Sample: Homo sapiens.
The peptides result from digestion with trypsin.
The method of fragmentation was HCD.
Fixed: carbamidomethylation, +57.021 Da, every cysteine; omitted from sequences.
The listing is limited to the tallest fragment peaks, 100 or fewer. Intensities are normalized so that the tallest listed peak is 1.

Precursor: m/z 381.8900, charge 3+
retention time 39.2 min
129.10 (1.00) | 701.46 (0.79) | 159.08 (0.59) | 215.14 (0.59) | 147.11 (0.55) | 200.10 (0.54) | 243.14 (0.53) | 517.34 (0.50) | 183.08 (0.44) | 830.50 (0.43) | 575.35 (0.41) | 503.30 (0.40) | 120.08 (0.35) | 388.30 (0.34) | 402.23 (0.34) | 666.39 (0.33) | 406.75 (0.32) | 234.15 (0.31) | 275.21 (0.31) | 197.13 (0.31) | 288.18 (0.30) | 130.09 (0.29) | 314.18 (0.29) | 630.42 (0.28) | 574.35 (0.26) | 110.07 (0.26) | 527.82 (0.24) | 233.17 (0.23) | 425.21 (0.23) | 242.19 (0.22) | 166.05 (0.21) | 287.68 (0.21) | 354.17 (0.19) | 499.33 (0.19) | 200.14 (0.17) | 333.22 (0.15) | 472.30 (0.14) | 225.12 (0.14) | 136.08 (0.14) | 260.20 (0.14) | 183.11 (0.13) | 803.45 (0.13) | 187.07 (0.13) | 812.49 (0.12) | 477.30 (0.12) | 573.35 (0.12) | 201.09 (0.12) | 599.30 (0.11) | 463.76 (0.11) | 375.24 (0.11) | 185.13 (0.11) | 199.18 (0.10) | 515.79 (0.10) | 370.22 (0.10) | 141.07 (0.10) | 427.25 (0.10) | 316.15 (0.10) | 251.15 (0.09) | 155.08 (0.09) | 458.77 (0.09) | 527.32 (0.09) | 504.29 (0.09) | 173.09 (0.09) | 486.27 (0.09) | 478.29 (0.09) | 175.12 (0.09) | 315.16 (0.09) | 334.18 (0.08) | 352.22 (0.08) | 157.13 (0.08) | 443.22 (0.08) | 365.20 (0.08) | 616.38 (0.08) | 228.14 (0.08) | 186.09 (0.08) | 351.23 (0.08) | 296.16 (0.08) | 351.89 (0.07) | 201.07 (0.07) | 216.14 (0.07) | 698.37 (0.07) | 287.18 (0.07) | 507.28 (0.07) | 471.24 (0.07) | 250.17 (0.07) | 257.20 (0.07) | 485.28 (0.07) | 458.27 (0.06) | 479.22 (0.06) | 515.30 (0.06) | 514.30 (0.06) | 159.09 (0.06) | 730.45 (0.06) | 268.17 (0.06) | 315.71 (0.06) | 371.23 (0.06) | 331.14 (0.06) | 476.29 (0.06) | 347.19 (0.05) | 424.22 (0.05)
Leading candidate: AQ(+0.98)LEALELKK
P(correct): 0.45
Competing matches: AQLEALELKK isolated at M+1 - 0.45
From protein: Probable helicase with zinc finger domain (HELZ, P42694)
Protein positions: 1087-1096
Precursor neutral mass: 1142.648 Da
Explained peaks, assuming the first: y1-H2O+ = 129.10, y1-NH3+ = 130.09, y1+ = 147.11, a2+ = 173.09, b2-H2O+ = 183.08, b2+ = 201.09, y4-H2O++ = 250.17, y2-H2O+ = 257.20, y2+ = 275.21, b3-H2O+ = 296.16, b3+ = 314.18, y5++ = 315.71, y6++ = 351.23, internal-ELK = 371.23, y3+ = 388.30, y7-H2O++ = 406.75, b4-H2O+ = 425.21, b4+ = 443.22, y8++ = 472.30, y4-H2O+ = 499.33, y4+ = 517.34, y9-H2O++ = 527.82, y5+ = 630.42, y6+ = 701.46, y7-H2O+ = 812.49, y7+ = 830.50